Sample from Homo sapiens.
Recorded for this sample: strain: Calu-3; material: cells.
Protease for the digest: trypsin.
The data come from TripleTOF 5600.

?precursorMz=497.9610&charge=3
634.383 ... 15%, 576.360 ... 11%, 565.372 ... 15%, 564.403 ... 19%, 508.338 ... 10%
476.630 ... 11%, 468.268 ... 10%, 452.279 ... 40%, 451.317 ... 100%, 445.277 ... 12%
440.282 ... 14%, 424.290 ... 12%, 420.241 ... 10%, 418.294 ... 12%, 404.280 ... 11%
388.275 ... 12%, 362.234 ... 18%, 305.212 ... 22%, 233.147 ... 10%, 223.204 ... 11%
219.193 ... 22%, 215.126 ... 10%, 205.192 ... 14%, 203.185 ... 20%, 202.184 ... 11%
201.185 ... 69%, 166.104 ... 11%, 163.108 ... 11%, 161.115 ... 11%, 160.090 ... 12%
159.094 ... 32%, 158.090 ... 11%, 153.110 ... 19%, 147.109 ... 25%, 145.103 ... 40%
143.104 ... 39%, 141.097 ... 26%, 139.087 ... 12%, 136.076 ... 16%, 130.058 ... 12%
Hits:
1. [iTRAQ8plex]-FLSEM[Oxidation]LK[iTRAQ8plex] (probable)
Monoisotopic mass: 1490.8628 Da; Matched intensity: 29%; Backbone bonds with an ion: 4 of 6; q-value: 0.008; Stretches of unproven order: S3-M5
Assignments:
m/z 305.212: cleaved tag
m/z 424.290: a1
m/z 451.317: y1
m/z 452.279: b1
m/z 476.630: precursor-CH4SO+++
m/z 564.403: y2
m/z 565.372: b2
m/z 634.383: b3-H2O